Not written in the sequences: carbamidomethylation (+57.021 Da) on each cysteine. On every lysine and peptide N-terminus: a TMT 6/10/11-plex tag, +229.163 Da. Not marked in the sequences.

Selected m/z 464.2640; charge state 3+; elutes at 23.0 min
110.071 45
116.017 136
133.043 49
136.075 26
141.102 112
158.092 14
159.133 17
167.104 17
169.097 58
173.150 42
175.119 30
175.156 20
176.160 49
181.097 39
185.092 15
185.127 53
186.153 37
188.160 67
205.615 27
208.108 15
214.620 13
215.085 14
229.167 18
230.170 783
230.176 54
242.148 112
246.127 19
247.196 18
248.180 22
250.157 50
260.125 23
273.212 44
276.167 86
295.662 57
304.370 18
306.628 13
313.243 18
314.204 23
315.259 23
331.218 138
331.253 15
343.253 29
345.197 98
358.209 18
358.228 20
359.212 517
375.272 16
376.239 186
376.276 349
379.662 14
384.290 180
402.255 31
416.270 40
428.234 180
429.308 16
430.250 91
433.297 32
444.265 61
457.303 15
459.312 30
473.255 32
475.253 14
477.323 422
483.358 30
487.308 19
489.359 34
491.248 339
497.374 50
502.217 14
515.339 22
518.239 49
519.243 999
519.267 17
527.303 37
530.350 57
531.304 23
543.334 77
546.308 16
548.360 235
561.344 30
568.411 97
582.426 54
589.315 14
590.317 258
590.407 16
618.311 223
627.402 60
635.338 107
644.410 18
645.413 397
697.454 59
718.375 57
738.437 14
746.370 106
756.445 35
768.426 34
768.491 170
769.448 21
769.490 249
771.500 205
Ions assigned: y1 +K at 376.276, y2 +T at 477.323, y3 +A at 548.360, y4 +P at 645.413, b1 +E at 359.212, b2 +C at 519.243, b3 +V at 618.311, b4 +Q at 746.370, y2-H2O at 459.312, y3-H2O at 530.350, y4-H2O at 627.402, y4-H2O²⁺ at 314.204, y5-NH3 at 756.445, a1 at 331.218, a2 at 491.248, a3 at 590.317, a4 at 718.375, internal PA-CO at 141.102, internal PA at 169.097, Imm-C(cam) at 133.043, whole tag at 230.170
Plausible peptides:
  ECVQPATK [0.99]
PTMs: only the fixed ones | Molecular formula: C54[13C]8H105N13[15N]2O18S | Precursor mass error: +0.7 ppm | Intensity explained: 58% | Bond coverage: 7 of 7 | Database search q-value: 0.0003 | Source protein: Sarcoplasmic/endoplasmic reticulum calcium ATPase 2 (ATP2A2, P16615) | Taxon: Homo sapiens | Observed mass: 1389.770 Da

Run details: Sample source (organism): Homo sapiens. Conditions of this sample: run type: fraction series; material: cells; fraction: 3. Proteins were subjected to digestion with trypsin. These are HCD spectra acquired on Q Exactive HF.